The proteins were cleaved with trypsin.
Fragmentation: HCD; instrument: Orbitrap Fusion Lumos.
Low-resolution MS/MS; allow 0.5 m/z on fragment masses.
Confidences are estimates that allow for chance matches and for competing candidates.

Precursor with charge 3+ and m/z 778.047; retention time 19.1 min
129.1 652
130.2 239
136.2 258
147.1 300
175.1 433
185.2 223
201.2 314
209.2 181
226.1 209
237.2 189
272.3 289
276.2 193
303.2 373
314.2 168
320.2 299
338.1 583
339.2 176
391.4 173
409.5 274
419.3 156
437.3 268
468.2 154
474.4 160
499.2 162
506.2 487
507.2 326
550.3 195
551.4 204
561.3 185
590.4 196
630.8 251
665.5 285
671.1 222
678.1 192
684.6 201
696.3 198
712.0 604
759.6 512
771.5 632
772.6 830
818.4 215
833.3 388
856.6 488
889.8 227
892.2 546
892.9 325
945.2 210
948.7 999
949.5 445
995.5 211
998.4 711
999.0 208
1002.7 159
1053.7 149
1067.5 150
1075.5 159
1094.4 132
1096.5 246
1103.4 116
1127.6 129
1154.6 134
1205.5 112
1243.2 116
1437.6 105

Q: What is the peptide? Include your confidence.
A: EAHVLAFQTMEEEKEKEQR (0.99)

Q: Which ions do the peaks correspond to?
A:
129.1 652 n/a
130.2 239 n/a
136.2 258 n/a
147.1 300 n/a
175.1 433 y1
185.2 223 n/a
201.2 314 b2
209.2 181 n/a
226.1 209 n/a
237.2 189 n/a
272.3 289 n/a
276.2 193 n/a
303.2 373 y2
314.2 168 n/a
320.2 299 b3-H2O
338.1 583 b3
339.2 176 n/a
391.4 173 n/a
409.5 274 y6^2+
419.3 156 b4-H2O
437.3 268 b4
468.2 154 n/a
474.4 160 n/a
499.2 162 b9^2+
506.2 487 n/a
507.2 326 n/a
550.3 195 b5
551.4 204 n/a
561.3 185 n/a
590.4 196 n/a
630.8 251 n/a
665.5 285 n/a
671.1 222 n/a
678.1 192 n/a
684.6 201 n/a
696.3 198 n/a
712.0 604 n/a
759.6 512 n/a
771.5 632 n/a
772.6 830 n/a
818.4 215 n/a
833.3 388 n/a
856.6 488 y13^2+
889.8 227 n/a
892.2 546 y14^2+
892.9 325 n/a
945.2 210 n/a
948.7 999 y15^2+
949.5 445 n/a
995.5 211 n/a
998.4 711 y16^2+
999.0 208 n/a
1002.7 159 n/a
1053.7 149 n/a
1067.5 150 n/a
1075.5 159 y8
1094.4 132 n/a
1096.5 246 n/a
1103.4 116 n/a
1127.6 129 n/a
1154.6 134 n/a
1205.5 112 n/a
1243.2 116 n/a
1437.6 105 n/a

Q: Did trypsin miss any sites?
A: The sequence shows 2: after K14 and K16.